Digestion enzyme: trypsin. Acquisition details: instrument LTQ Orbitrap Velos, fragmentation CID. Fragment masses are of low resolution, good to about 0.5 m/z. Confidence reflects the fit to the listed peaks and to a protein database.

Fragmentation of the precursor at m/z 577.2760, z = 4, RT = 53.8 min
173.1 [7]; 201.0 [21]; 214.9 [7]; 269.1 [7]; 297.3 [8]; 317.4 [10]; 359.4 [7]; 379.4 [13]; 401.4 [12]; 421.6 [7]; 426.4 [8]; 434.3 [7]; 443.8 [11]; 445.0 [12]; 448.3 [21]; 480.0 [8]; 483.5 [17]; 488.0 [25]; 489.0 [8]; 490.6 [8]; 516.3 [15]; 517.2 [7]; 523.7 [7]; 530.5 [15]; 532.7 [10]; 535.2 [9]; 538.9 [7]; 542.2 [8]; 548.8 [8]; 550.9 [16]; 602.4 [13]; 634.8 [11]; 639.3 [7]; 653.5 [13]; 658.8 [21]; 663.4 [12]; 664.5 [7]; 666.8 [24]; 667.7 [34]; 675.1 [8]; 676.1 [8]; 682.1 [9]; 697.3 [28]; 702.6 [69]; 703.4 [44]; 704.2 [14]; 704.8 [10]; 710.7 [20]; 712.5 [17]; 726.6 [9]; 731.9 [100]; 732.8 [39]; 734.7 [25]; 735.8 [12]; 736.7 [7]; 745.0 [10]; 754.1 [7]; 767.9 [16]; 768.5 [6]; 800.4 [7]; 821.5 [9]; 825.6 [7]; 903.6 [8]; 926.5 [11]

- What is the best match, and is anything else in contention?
  LSC[Carbamidomethyl]RPC[Carbamidomethyl]EAGM[Oxidation]SQLFHDLLR [very strong]

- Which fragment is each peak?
  401.4 y3 | 653.5 y5 | 800.4 y6 | 666.8 y11^2 | 702.6 y12^2 | 731.9 y18^3 | 201.0 b2 | 488.0 b8^2 | 697.3 b12^2 | 754.1 b13^2 | 745.0 b13-H2O^2 | 173.1 a2 | 516.3 y4 or b9^2

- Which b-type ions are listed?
  b2, b8, b12 and b13.